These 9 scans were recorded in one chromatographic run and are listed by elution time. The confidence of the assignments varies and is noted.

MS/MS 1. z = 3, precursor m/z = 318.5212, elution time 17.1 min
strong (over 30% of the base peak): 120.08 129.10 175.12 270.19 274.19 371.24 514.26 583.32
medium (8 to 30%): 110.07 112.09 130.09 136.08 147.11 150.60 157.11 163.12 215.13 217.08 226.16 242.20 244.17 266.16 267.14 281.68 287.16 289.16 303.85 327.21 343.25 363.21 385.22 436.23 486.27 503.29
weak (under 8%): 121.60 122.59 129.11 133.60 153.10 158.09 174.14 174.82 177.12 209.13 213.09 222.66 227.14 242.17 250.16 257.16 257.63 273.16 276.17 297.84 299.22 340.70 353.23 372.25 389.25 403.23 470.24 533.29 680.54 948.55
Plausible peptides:
  RLTPT[-18.0106]EVR [fairly confident, 85%]
Fragment annotation:
175.12,y1
274.19,y2
403.23,y3
486.27,y4
583.32,y5
270.19,b2
371.24,b3
276.17,b5++
157.11,y1-H2O
158.09,y1-NH3
257.16,y2-NH3
385.22,y3-H2O
353.23,b3-H2O
177.12,b3-H2O++
129.11,a1
242.20,a2
343.25,a3
112.09,imm(R-NH3)

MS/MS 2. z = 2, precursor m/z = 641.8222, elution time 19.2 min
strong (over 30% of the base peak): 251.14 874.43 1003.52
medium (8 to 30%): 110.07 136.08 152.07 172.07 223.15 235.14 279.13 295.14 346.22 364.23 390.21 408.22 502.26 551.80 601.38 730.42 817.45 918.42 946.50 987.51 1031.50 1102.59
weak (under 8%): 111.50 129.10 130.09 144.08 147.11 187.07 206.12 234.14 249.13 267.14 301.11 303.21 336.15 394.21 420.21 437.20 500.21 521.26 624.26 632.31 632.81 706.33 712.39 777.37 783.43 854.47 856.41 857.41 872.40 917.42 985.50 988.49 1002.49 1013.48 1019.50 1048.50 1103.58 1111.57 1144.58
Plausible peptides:
  [+43.0058]-QEQAAAPGPAATK [tentative, 40%]
Fragment annotation:
147.11,y1
712.39,y8
783.43,y9
854.47,y10
1111.57,y12
172.07,b1
301.11,b2
500.21,b4
129.10,y1-H2O
130.09,y1-NH3
624.26,b6-H2O
144.08,a1
632.81,p-H2O++

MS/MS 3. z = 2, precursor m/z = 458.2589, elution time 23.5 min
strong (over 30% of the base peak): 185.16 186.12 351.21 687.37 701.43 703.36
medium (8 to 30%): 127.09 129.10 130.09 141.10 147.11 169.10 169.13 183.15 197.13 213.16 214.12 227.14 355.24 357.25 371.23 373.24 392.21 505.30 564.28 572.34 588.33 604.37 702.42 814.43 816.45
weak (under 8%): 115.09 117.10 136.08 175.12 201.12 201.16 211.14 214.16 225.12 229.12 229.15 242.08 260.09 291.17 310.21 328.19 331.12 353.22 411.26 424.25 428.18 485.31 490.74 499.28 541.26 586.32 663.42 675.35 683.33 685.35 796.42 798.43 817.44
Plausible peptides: unknown

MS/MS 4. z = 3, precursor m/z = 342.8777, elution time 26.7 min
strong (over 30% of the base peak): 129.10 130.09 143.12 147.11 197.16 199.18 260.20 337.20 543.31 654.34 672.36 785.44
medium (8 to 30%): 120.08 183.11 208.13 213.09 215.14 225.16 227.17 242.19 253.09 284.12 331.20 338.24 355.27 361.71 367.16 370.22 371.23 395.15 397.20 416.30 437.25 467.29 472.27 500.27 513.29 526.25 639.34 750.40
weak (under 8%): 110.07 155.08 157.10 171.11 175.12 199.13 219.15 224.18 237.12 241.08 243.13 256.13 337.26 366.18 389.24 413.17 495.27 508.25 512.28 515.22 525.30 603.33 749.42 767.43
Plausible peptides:
  KLLEAT[-18.0106]ELK [fairly confident, 85%]
Fragment annotation:
147.11,y1
260.20,y2
389.24,y3
472.27,y4
543.31,y5
672.36,y6
785.44,y7
242.19,b2
355.27,b3
767.43,b7
129.10,y1-H2O
130.09,y1-NH3
371.23,y3-H2O
525.30,y5-H2O
654.34,y6-H2O
224.18,b2-H2O
225.16,b2-NH3
337.26,b3-H2O
338.24,b3-NH3
467.29,b4-NH3
749.42,b7-H2O
750.40,b7-NH3
337.20,p-NH3+++
155.08,int AT[-18.0106]
199.18,int LL-CO
213.09,int T[-18.0106]E
215.14,int LE-CO
227.17,int LL
243.13,int LE
284.12,int EAT[-18.0106]
397.20,int LEAT[-18.0106]
413.17,int EAT[-18.0106]E

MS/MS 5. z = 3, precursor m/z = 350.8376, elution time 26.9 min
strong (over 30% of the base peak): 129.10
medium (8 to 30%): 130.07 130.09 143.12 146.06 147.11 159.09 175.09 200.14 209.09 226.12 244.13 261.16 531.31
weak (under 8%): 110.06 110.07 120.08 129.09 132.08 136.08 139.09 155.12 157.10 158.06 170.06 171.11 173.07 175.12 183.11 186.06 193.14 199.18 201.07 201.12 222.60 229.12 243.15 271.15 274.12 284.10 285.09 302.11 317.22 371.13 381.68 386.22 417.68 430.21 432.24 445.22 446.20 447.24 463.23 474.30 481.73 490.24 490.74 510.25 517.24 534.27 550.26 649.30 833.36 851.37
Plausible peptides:
  AKW[+15.9949]DSWNK [leaning, 70%]
Fragment annotation:
147.11,y1
261.16,y2
447.24,y3
534.27,y4
649.30,y5
851.37,y6
490.24,y7++
200.14,b2
517.24,b4
129.10,y1-H2O
130.09,y1-NH3
243.15,y2-H2O
244.13,y2-NH3
430.21,y3-NH3
833.36,y6-H2O
417.68,y6-NH3++
481.73,y7-NH3++
183.11,b2-NH3
446.20,int KW[+15.9949]D
159.09,imm(W)
490.74,y7++ 13C

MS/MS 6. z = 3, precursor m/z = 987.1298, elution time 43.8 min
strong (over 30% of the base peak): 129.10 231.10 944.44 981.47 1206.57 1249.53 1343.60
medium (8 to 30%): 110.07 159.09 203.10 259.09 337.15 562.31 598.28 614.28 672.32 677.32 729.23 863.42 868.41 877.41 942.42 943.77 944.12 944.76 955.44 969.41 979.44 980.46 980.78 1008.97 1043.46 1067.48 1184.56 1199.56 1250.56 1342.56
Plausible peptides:
  ESRLPEDDERPPEEYDQPWEWKK isolated at M+1 [leaning, 80%]
Fragment annotation:
944.44,y14++
1008.97,y15++
943.77,y22+++
942.42,b8
614.28,b10++
1043.46,b17++
1249.53,b20++
1342.56,b21++
129.10,y1-H2O
980.78,p-H2O+++
159.09,imm(W)

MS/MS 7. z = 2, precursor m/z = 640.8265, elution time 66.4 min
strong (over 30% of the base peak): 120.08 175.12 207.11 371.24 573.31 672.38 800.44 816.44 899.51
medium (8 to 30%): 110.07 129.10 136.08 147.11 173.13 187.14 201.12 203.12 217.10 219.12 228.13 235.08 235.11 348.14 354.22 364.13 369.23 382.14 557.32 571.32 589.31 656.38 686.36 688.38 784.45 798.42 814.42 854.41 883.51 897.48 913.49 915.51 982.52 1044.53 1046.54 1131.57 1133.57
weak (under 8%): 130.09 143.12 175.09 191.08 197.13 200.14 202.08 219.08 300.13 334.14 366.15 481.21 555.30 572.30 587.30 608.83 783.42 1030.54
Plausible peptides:
  FSM[+15.9949]VQVW[+15.9949]PVR [leaning, 75%]
Fragment annotation:
175.12,y1
371.24,y3
573.31,y4
672.38,y5
800.44,y6
899.51,y7
1046.54,y8
1133.57,y9
235.11,b2
382.14,b3
481.21,b4
354.22,y3-NH3
783.42,y6-NH3
217.10,b2-H2O
364.13,b3-H2O
207.11,a2
608.83,p-CH4SO++
197.13,int PV
200.14,int VQ-CO
228.13,int VQ
235.08,int SM[+15.9949]
300.13,int W[+15.9949]P
334.14,int SM[+15.9949]V
120.08,imm(F)

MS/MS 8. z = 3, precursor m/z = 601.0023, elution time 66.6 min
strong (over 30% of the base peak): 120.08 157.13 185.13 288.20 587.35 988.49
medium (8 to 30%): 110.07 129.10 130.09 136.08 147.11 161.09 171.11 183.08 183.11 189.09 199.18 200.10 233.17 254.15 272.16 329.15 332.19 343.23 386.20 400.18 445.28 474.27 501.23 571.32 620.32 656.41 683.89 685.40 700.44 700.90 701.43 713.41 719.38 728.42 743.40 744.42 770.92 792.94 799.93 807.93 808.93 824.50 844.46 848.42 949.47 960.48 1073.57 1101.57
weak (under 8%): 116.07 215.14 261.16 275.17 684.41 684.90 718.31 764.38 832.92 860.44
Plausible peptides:
  IFDVRN[+0.9840]GGQILIADLR [fairly confident, 85%]
Fragment annotation:
288.20,y2
474.27,y4
587.35,y5
700.44,y6
713.41,y13++
770.92,y14++
844.46,y15++
261.16,b2
860.44,b8
988.49,b9
1101.57,b10
386.20,y3-NH3
233.17,a2
1073.57,a10
120.08,imm(F)

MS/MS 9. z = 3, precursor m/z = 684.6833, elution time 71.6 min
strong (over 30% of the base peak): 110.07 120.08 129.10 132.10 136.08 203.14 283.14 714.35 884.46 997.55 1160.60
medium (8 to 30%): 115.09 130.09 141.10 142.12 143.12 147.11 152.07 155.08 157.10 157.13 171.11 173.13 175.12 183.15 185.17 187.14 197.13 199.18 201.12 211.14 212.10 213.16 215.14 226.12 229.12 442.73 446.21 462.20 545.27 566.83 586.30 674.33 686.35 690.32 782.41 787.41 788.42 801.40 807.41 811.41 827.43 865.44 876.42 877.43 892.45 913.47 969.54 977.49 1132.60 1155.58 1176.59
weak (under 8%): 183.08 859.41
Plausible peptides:
  GDWNKLGILDMFLGC[+57.0215]IAK isolated at M+1 [tentative, 40%]
Fragment annotation:
147.11,y1
714.35,b6
884.46,b8
442.73,b8++
997.55,b9
129.10,y1-H2O
130.09,y1-NH3
201.12,y2-NH3
120.08,imm(F)

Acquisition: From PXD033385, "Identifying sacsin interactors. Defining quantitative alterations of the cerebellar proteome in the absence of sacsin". The study's record names Homo sapiens and Mus musculus. The sample: strain: C57BL/6; material: cerebellum; genotype: wild type; extract: whole tissue lysate (8 M urea); method: Orbitrap Exploris 480. Protein cleavage by trypsin. Ions fragmented via HCD.